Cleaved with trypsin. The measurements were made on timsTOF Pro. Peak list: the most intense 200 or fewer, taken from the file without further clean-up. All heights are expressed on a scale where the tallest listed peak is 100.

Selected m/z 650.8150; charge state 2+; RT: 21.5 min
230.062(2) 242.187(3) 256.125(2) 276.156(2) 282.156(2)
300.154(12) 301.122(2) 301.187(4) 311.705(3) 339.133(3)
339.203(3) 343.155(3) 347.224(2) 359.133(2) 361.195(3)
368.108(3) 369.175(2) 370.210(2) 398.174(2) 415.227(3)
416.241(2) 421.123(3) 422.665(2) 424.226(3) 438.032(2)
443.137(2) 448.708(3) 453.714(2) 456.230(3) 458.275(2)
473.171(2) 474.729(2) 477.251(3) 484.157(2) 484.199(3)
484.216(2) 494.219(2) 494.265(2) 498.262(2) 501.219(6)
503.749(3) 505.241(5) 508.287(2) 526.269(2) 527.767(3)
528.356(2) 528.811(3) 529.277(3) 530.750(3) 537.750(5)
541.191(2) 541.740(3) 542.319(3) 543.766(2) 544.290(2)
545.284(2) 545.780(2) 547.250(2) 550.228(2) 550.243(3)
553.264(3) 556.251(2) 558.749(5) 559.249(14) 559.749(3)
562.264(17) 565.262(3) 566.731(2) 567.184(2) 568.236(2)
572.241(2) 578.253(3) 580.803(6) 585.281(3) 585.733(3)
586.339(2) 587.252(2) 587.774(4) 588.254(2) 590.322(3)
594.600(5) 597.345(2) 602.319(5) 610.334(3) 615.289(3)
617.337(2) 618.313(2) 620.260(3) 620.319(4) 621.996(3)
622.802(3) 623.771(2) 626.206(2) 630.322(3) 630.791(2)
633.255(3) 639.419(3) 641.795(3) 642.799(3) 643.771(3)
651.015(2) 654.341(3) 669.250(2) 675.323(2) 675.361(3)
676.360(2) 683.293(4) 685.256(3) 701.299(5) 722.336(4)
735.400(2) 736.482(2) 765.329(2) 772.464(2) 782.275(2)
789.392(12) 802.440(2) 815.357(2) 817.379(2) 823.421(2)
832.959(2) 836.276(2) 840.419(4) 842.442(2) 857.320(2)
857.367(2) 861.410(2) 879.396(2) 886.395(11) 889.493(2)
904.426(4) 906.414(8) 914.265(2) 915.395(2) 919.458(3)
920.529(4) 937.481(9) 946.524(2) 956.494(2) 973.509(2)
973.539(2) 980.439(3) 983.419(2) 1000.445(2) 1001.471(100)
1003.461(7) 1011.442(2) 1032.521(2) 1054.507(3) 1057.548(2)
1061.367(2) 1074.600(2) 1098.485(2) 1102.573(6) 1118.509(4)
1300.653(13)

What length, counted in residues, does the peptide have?
12 residues long.

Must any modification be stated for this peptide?
Reportable modification: yes; oxidation on M8.

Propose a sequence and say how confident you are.
1. ALDPDNIM(+15.99)NPGK - 99%

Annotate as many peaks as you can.
300.154: b3, 301.187: y3, 415.227: y4, 494.219: b5-18, 550.243: y10-17^2, 558.749: y10^2, 562.264: y5, 587.252: internal-PDNIM(+15.99), 588.254: internal-PDNIM(+15.99) 13C, 615.289: y11^2, 641.795: prec-18^2, 675.361: y6, 676.360: y6 13C, 722.336: b7-17, 789.392: y7, 840.419: y8-64, 886.395: b8, 904.426: y8, 983.419: b9-17, 1000.445: b9, 1001.471: y9, 1098.485: y10-18